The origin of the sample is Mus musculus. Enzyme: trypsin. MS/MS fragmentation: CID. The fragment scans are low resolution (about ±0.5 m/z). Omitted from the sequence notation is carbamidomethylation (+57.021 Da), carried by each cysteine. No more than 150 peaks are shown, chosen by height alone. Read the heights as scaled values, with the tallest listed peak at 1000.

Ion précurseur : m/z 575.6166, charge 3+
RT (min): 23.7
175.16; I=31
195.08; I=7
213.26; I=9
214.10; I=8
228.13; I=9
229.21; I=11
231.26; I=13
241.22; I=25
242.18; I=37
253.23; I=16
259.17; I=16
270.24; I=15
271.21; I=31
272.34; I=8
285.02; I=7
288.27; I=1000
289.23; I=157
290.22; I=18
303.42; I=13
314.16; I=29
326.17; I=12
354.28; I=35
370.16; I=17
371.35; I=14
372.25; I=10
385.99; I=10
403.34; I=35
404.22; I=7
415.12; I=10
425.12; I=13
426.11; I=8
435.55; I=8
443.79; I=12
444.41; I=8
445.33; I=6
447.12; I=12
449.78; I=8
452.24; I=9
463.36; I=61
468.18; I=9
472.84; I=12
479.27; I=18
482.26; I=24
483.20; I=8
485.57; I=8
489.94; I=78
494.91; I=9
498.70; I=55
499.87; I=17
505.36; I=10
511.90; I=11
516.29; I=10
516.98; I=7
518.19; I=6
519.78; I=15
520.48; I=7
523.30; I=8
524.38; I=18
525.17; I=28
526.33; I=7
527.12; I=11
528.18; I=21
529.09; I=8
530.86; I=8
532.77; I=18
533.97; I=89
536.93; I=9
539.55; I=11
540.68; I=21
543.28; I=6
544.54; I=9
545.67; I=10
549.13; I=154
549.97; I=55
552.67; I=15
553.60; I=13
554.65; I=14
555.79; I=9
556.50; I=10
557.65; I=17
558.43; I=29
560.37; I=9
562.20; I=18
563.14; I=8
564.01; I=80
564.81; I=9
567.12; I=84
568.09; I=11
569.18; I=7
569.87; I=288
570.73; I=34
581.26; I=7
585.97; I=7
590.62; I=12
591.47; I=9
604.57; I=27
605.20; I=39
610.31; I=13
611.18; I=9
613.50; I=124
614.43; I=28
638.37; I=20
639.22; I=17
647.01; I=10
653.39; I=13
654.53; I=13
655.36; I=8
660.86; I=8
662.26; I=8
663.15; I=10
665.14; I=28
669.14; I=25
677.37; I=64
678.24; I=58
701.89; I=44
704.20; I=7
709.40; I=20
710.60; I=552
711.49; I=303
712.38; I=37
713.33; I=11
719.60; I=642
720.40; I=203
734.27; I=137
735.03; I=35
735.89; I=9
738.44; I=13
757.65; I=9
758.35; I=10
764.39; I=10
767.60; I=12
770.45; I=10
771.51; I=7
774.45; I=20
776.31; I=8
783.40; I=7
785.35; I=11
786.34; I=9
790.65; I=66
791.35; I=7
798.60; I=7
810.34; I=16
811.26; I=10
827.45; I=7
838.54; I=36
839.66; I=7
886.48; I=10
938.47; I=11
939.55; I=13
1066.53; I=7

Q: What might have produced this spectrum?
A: EELQQTAGRHGDDLR (secure, 99%)

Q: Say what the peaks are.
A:
* 175.16 = y1
* 271.21 = y2-NH3
* 288.27 = y2
* 463.36 = y8++
* 482.26 = b4-H2O
* 483.20 = b4-H2O M+1
* 549.13 = y10++
* 567.12 = b10-H2O++
* 569.87 = parent-H2O+++
* 613.50 = y11++
* 677.37 = y12++
* 710.60 = b13-H2O++
* 719.60 = b13++
* 734.27 = y13++

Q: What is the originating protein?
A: Keratin, type II cytoskeletal 5 (Krt5, Q922U2), residues 360 to 374; the same sequence is also encoded elsewhere (other genes: 1).